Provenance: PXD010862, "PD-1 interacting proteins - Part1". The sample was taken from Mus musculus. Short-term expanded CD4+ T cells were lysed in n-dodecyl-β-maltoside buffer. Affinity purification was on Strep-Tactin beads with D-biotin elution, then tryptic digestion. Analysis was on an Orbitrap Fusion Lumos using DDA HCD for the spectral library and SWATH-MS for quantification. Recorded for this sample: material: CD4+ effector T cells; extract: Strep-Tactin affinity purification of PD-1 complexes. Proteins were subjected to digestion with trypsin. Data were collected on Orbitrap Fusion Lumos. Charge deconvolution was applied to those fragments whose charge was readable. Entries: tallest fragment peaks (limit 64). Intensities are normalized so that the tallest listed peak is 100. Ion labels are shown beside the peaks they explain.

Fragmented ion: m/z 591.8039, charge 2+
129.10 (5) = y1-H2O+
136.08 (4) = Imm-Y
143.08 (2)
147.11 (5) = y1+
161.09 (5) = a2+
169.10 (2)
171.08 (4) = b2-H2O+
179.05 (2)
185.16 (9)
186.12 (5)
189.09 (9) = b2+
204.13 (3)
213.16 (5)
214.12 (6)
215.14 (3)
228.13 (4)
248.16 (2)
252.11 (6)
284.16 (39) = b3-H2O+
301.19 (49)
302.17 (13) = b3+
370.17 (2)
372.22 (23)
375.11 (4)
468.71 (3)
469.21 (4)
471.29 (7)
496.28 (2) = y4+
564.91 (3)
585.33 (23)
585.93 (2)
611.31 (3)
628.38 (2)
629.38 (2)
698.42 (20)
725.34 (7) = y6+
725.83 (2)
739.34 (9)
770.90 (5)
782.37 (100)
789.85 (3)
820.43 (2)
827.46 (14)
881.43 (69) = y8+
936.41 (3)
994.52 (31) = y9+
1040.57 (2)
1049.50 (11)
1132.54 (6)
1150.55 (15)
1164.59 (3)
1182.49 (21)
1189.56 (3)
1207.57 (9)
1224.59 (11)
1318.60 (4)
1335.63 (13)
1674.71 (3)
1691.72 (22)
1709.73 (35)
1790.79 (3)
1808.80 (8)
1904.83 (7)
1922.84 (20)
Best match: STIGVD(cam)GSVYK (uncertain, 40%); STIVGD(cam)GSVYK (outside chance, 30%); none of these (outside chance, 30%)
The peaks leave doubt about the order of one residue pair.